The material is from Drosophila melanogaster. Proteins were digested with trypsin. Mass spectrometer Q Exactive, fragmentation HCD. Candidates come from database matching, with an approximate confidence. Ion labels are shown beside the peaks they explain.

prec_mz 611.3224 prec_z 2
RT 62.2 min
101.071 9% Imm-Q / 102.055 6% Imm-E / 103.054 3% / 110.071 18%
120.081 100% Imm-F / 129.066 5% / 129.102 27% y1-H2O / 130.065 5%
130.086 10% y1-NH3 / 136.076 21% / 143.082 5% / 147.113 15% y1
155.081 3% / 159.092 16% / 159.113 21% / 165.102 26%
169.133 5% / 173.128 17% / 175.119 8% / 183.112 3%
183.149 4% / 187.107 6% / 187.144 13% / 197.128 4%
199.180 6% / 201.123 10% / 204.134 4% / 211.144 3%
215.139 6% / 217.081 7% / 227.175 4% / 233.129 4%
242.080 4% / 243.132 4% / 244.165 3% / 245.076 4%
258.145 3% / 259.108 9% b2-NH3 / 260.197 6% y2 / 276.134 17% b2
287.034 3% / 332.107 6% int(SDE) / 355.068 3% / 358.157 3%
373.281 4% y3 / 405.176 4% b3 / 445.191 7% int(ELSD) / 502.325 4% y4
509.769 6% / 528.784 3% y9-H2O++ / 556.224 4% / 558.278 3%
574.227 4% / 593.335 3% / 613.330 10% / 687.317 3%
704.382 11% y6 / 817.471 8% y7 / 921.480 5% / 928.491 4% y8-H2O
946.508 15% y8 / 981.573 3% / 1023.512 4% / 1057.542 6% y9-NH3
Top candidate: FQELSDELLK, 99%
Modified residues: none
Molecular formula: C55H88N12O19
Precursor error: +1.1 ppm
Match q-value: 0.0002
Precursor neutral mass: 1220.630 Da
Order taken from the database: F1-Q2, S5-D6